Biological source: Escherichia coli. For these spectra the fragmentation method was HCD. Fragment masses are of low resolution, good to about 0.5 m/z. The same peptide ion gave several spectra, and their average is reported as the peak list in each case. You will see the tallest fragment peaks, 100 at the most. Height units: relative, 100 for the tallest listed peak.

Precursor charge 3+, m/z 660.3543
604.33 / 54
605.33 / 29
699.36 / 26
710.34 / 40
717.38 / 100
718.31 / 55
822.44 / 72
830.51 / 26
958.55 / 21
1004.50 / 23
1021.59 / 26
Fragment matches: 822.44 [y7] | 1021.59 [y9 +QA] | 604.33 [b5] | 717.38 [b6 +I] | 830.51 [b7 +L] | 958.55 [b8 +Q] | 1004.50 [y9-NH3] | 699.36 [b6-H2O] | 718.31 [b6 isotope]
Possible sequences:
#1 PYTIEILQQALTFANEK (90%)
PTMs: none
Explained intensity: 85%
Backbone bonds with an ion: 5 of 16
Protein match: Phosphoethanolamine transferase EptC (eptC, P0CB39)
Protein positions: 286-302
Residues the ladder does not order: P1-E5, Q9-A10, L11-K17